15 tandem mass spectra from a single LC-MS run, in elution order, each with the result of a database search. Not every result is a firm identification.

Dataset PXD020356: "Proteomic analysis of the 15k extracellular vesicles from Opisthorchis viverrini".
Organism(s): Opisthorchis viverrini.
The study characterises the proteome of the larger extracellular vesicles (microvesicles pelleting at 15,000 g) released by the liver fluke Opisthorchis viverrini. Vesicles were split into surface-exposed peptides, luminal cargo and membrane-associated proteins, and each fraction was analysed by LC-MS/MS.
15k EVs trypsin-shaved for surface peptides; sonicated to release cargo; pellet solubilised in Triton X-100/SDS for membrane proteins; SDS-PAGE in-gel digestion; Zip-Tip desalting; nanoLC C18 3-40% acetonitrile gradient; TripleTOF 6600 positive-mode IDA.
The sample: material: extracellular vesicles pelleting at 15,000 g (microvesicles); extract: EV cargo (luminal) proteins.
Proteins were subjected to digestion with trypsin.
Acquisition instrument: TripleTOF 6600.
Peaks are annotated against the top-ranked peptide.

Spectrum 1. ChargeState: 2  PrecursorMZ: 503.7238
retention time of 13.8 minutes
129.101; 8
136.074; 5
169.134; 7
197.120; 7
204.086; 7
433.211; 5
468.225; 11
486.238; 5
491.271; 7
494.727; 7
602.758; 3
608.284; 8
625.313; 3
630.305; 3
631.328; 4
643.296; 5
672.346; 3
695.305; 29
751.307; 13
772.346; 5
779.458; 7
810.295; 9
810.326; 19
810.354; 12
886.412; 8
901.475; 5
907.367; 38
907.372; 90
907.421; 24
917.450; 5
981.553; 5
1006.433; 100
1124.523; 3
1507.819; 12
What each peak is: 169.134 [a2]; 494.727 [prec-H2O^2]; 695.305 [y5]; 810.326 [y6]; 907.372 [y7]
Best match: VPDSC[Carbamidomethyl]C[Carbamidomethyl]IR (90%)
Monoisotopic mass: 1005.4372 Da; Protein match: Tetraspanin (X801_10136, A0A1S8WI12)

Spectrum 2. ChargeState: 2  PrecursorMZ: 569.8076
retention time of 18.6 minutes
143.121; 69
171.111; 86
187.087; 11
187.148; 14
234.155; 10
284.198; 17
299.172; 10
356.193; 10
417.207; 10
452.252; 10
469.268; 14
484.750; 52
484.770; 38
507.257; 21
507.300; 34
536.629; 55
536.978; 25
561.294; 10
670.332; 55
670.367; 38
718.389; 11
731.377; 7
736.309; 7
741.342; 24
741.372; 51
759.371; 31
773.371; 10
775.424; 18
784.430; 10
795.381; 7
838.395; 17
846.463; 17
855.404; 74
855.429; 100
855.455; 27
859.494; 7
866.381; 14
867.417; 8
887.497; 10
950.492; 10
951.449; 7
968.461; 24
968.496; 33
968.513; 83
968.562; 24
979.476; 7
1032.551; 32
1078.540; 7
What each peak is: 171.111 [b2]; 284.198 [b3]; 299.172 [int INA]; 452.252 [b5-NH3]; 469.268 [b5]; 484.750 [y9^2]; 561.294 [prec-NH3^2]; 670.332 [y6]; 741.372 [y7]; 838.395 [y8-NH3]; 855.429 [y8]; 950.492 [y9-H2O]; 968.513 [y9]
Best match: AVINAYSSVSK (90%)
Monoisotopic mass: 1137.6030 Da

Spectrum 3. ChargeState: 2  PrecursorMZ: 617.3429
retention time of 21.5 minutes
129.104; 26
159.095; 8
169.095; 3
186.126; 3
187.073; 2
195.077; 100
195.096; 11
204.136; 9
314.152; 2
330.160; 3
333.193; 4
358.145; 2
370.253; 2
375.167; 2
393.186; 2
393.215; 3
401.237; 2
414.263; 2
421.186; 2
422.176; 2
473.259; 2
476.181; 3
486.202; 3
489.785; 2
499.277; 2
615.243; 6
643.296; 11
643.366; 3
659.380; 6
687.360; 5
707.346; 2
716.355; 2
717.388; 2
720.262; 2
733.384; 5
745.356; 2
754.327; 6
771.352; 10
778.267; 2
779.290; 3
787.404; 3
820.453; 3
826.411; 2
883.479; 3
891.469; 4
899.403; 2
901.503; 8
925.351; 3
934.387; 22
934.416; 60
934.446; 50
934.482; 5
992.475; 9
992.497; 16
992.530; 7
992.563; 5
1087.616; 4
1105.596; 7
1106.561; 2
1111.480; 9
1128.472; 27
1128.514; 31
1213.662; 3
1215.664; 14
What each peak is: 129.104 [y1-H2O]; 159.095 [imm(W)]; 333.193 [y2]; 414.263 [b4]; 687.360 [b7]; 716.355 [y6-NH3]; 733.384 [y6]; 883.479 [b9-H2O]; 891.469 [y8]; 901.503 [b9]; 992.497 [y9]; 1105.596 [y10]
Best match: KITASADTLWK (90%)
Monoisotopic mass: 1232.6765 Da; Protein match: L-lactate dehydrogenase (T265_09045, A0A075A688)

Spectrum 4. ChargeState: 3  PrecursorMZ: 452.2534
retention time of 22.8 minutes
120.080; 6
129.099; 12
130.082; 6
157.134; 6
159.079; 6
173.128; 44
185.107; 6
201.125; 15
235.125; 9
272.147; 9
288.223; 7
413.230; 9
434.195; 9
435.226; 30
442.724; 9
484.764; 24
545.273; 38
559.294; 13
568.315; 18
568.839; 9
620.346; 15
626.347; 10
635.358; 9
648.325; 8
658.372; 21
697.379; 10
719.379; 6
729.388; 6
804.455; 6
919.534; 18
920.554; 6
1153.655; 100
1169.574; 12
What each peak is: 157.134 [a2]; 413.230 [y8-NH3^2]; 545.273 [y5]; 626.347 [b6]; 658.372 [y6]; 697.379 [b7]; 729.388 [y7]
Best match: AIEAQLALGAQNR (90%)
Monoisotopic mass: 1353.7365 Da

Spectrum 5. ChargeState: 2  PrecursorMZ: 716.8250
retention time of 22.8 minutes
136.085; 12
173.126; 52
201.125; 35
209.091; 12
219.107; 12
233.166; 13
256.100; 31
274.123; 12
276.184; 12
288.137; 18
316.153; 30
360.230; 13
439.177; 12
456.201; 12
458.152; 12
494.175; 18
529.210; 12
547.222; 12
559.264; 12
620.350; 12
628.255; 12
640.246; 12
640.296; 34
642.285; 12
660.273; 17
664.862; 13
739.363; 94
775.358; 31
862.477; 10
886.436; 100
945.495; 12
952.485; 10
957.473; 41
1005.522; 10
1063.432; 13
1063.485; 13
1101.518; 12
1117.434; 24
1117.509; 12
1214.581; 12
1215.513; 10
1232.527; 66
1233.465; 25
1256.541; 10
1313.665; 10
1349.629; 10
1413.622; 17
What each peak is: 173.126 [a2]; 201.125 [b2]; 316.153 [b3]; 494.175 [int DC[Carbamidomethyl]AF]; 529.210 [b5-H2O]; 547.222 [b5]; 559.264 [y9^2]; 640.296 [y5]; 739.363 [y6]; 775.358 [b7-H2O]; 886.436 [y7]; 957.473 [y8]; 1117.509 [y9]; 1215.513 [y10-NH3]; 1232.527 [y10]
Best match: SIDC[Carbamidomethyl]AFVYSNEK (99%)
Monoisotopic mass: 1431.6340 Da

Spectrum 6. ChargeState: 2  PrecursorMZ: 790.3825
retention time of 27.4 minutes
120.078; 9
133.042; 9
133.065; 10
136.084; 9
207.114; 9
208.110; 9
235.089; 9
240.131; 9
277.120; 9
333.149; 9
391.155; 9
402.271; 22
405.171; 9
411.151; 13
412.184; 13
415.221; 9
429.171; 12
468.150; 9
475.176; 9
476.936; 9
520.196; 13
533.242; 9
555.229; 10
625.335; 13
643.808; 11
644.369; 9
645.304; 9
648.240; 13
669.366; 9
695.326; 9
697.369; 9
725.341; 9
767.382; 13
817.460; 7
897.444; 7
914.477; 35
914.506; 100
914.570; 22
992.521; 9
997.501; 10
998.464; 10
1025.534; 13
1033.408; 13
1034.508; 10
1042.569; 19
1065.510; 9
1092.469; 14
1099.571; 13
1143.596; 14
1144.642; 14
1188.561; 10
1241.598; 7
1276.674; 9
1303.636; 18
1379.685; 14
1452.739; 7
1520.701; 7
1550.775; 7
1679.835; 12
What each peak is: 120.078 [imm(F)]; 133.042 [imm(C(cam))]; 277.120 [b2]; 402.271 [y4]; 520.196 [b4-H2O]; 643.808 [y11-NH3^2]; 648.240 [b5-H2O]; 697.369 [int PWQTIA]; 817.460 [y7]; 914.506 [y8]; 1025.534 [y9-NH3]; 1042.569 [y9]; 1143.596 [y10]; 1303.636 [y11]
Best match: EFC[Carbamidomethyl]TQPWQTIAAK (99%)
Monoisotopic mass: 1578.7501 Da

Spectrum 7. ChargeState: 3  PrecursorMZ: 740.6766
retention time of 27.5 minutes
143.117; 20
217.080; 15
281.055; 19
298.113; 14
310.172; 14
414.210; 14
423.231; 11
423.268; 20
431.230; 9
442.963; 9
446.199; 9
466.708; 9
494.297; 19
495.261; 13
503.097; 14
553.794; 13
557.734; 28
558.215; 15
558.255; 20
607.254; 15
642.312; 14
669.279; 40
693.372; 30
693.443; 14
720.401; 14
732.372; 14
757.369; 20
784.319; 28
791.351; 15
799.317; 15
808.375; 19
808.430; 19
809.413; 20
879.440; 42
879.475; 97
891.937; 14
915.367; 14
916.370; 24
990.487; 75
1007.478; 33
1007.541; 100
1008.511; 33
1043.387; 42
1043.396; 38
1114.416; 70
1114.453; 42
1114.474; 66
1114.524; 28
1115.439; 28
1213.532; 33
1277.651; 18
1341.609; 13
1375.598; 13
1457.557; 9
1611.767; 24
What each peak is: 217.080 [a2]; 310.172 [y2]; 423.268 [y3]; 431.230 [y8-H2O^2]; 494.297 [y4]; 495.261 [y9-H2O^2]; 553.794 [y10^2]; 557.734 [b10^2]; 607.254 [b11^2]; 669.279 [b6]; 784.319 [b7]; 808.430 [y7]; 879.440 [y8]; 915.367 [b8]; 990.487 [y9-NH3]; 1043.396 [b9]; 1114.453 [b10]; 1213.532 [b11]
Best match: DESTHVDMQAVQADAQALYK (99%)
Monoisotopic mass: 2219.0165 Da

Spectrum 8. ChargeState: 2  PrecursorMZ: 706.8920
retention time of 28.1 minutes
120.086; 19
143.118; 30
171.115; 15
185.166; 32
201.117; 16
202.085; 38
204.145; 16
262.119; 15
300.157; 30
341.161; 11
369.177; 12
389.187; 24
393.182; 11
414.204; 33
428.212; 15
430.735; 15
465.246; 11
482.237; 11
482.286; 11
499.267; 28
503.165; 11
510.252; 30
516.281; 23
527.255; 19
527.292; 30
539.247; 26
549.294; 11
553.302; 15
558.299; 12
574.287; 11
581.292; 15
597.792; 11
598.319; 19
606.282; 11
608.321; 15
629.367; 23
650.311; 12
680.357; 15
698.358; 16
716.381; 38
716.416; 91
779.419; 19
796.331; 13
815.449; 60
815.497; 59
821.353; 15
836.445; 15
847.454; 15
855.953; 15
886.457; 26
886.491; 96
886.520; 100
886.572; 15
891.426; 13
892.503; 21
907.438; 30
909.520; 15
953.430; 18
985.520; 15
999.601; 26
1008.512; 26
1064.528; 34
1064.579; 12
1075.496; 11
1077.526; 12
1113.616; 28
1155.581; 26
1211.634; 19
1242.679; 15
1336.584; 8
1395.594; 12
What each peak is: 143.118 [a2]; 171.115 [b2]; 300.157 [b3]; 414.204 [b4]; 499.267 [y4-NH3]; 510.252 [b5-NH3]; 516.281 [y4]; 527.292 [b5]; 581.292 [b6-NH3]; 598.319 [b6]; 629.367 [y5]; 680.357 [b7-NH3]; 716.416 [y6]; 886.520 [y8]; 999.601 [y9]; 1113.616 [y10]; 1242.679 [y11]
Best match: AVENIAVSLNNLR (99%)
Monoisotopic mass: 1411.7783 Da

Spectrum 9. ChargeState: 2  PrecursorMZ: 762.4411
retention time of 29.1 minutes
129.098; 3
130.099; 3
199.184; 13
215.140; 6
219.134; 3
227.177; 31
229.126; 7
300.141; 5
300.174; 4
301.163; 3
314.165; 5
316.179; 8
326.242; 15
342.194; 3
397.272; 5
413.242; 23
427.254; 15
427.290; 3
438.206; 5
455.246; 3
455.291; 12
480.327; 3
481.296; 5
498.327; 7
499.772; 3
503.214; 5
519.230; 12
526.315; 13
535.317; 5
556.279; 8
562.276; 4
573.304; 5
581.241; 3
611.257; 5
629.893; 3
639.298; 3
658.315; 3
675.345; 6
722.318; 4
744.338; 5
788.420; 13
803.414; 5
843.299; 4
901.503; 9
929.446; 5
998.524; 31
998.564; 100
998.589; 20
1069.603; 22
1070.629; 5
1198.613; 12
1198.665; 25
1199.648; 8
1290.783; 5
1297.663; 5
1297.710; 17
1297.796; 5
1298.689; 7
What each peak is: 199.184 [a2]; 227.177 [b2]; 326.242 [b3]; 413.242 [int LVEA]; 427.290 [a4]; 455.291 [b4]; 480.327 [int PLLR]; 498.327 [a5]; 526.315 [b5]; 658.315 [y6-NH3]; 675.345 [y6]; 788.420 [y7]; 901.503 [y8]; 998.564 [y9]; 1069.603 [y10]; 1198.665 [y11]; 1290.783 [b12]; 1297.710 [y12]
Best match: LLVEAPLLRPSTSQ (99%)
Monoisotopic mass: 1522.8719 Da

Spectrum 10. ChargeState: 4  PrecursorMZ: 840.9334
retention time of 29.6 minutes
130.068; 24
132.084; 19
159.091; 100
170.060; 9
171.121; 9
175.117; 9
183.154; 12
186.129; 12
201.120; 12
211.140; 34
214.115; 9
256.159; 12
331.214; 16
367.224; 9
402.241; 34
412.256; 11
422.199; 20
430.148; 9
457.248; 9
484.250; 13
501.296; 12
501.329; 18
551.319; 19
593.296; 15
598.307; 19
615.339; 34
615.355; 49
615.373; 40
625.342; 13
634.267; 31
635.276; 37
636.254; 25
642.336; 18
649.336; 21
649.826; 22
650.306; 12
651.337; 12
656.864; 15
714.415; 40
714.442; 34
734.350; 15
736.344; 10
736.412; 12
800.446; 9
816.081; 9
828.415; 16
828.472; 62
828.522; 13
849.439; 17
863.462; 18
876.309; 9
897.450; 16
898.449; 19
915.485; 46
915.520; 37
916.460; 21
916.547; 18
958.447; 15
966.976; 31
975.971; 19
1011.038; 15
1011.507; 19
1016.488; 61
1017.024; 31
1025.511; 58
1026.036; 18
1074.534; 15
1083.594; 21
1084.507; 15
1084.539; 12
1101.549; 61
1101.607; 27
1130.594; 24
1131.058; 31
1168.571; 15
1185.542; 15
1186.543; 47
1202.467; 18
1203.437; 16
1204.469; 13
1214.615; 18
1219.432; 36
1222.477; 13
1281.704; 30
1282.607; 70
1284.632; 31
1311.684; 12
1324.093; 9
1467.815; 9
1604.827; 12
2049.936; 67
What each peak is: 159.091 [imm(W)]; 175.117 [y1]; 331.214 [y3]; 402.241 [y4]; 412.256 [b5]; 615.355 [y6]; 714.415 [y7]; 816.081 [b24^3]; 828.472 [y8]; 915.485 [y9]; 966.976 [b20-H2O^2]; 975.971 [b20^2]; 1016.488 [b21-H2O^2]; 1025.511 [b21^2]; 1084.539 [y10-NH3]; 1130.594 [b23^2]; 1214.615 [b24-H2O^2]; 1281.704 [b13]; 1604.827 [b16]
Best match: LGVAANSVHGYVIGEHGDSSVPIWSNVNVAGVR (90%)
Monoisotopic mass: 3359.7011 Da; Protein match: L-lactate dehydrogenase (T265_09045, A0A075A688)

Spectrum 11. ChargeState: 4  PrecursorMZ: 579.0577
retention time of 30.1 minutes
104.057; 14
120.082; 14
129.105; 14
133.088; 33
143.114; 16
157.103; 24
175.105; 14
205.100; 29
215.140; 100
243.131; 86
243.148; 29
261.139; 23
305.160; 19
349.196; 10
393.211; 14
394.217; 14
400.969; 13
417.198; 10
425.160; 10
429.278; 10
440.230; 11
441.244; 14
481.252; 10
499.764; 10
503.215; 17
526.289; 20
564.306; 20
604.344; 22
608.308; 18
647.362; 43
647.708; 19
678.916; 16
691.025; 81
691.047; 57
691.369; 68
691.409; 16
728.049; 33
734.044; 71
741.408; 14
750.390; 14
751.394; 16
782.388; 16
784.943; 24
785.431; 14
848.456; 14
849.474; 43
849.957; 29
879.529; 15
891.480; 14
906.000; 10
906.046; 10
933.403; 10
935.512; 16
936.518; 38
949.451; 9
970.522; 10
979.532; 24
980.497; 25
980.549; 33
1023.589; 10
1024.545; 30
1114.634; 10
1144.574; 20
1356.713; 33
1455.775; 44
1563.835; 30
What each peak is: 215.140 [a2]; 243.131 [b2]; 499.764 [y9^2]; 503.215 [b4]; 604.344 [y16^3]; 647.362 [y17^3]; 691.025 [y18^3]; 734.044 [y19^3]; 784.943 [y14^2]; 849.474 [y15^2]; 906.000 [y16^2]; 970.522 [y17^2]; 1356.713 [y12]; 1455.775 [y13]
Best match: IEMELEIVTKEEEALRPAGR (90%)
Monoisotopic mass: 2312.2046 Da

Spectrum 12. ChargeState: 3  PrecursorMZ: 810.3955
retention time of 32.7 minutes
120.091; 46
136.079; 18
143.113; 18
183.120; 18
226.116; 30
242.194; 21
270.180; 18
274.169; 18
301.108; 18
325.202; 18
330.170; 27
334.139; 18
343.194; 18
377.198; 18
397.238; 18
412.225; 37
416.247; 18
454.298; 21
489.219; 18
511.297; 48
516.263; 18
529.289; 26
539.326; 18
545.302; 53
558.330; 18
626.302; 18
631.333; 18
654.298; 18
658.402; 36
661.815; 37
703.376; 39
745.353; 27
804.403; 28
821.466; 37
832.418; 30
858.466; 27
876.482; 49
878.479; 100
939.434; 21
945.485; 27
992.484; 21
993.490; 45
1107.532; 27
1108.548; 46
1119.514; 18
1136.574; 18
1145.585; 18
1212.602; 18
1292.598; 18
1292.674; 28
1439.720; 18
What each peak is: 334.139 [int VSM[Oxidation]]; 343.194 [b4]; 412.225 [b5-H2O]; 511.297 [b6-H2O]; 529.289 [b6]; 545.302 [y5]; 745.353 [b8-H2O]; 804.403 [prec-H2O^3]; 821.466 [y7]; 878.479 [y8]; 1107.532 [y10]; 1292.598 [y12]; 1439.720 [y13]
Best match: VGVSSVSM[Oxidation]LNFNADNGYLEGLAR (85%)
Monoisotopic mass: 2428.1693 Da

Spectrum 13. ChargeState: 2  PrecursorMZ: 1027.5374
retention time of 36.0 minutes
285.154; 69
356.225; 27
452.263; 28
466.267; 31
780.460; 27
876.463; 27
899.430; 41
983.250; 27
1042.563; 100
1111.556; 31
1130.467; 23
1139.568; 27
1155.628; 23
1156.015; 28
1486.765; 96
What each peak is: 285.154 [b3]; 876.463 [y16-H2O^2]; 899.430 [b9]; 1042.563 [y9]; 1155.628 [y10]; 1486.765 [y13]
Best match: VNAVALSEDIPLDEAAWIK (60%)

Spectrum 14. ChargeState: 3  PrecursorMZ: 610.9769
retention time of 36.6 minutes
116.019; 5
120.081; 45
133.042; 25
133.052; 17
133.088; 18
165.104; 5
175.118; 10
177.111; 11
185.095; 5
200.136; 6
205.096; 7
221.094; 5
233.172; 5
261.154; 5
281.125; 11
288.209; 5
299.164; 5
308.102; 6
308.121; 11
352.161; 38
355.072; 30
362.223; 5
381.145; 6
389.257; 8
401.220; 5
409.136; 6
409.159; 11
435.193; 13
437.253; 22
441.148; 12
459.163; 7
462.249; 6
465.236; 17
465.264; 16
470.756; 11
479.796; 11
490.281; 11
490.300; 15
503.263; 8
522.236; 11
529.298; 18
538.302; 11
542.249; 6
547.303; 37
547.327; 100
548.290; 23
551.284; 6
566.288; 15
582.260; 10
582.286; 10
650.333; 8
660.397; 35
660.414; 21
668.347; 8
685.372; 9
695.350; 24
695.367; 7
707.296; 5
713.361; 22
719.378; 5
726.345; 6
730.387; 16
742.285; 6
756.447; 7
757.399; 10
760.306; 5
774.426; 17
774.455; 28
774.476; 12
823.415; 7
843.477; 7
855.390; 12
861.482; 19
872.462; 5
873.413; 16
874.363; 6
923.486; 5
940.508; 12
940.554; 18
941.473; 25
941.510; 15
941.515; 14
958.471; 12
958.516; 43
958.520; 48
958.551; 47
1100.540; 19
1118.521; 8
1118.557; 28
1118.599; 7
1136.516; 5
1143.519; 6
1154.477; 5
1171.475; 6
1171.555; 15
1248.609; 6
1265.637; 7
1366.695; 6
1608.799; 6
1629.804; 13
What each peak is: 120.081 [imm(F)]; 133.042 [imm(C(cam))]; 175.118 [y1]; 205.096 [b2]; 352.161 [b3]; 389.257 [y3]; 459.163 [int C[Carbamidomethyl]PSN]; 470.756 [y9-H2O^2]; 490.300 [y4]; 522.236 [int ITFC[Carbamidomethyl]]; 538.302 [a5]; 547.327 [y5]; 548.290 [b5-H2O]; 566.288 [b5]; 660.397 [y6]; 685.372 [a6]; 695.350 [b6-H2O]; 713.361 [b6]; 756.447 [y7-H2O]; 774.455 [y7]; 843.477 [y8-H2O]; 855.390 [b7-H2O]; 861.482 [y8]; 873.413 [b7]; 940.508 [y9-H2O]; 941.510 [y9-NH3]; 958.520 [y9]; 1100.540 [y10-H2O]; 1118.557 [y10]; 1154.477 [b10-NH3]; 1248.609 [y11-NH3]; 1265.637 [y11]; 1366.695 [y12]; 1608.799 [y14-H2O]
Best match: FGFITFC[Carbamidomethyl]PSNLGTTLR (99%)
Monoisotopic mass: 1829.9134 Da

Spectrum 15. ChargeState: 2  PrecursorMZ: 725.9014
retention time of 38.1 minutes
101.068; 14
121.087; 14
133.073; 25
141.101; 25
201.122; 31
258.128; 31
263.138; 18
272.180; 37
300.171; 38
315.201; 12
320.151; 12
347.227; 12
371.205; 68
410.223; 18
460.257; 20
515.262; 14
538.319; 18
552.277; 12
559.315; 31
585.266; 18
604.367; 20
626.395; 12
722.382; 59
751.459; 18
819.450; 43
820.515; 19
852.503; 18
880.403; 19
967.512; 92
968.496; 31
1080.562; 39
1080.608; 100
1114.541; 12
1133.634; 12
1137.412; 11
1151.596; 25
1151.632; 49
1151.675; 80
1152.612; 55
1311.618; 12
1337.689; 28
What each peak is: 272.180 [a2]; 300.171 [b2]; 371.205 [b3]; 604.367 [y6]; 967.512 [y9]; 1080.608 [y10]; 1133.634 [y11-H2O]; 1151.632 [y11]
Best match: IWAIDTFLATATK (90%)
Monoisotopic mass: 1449.7868 Da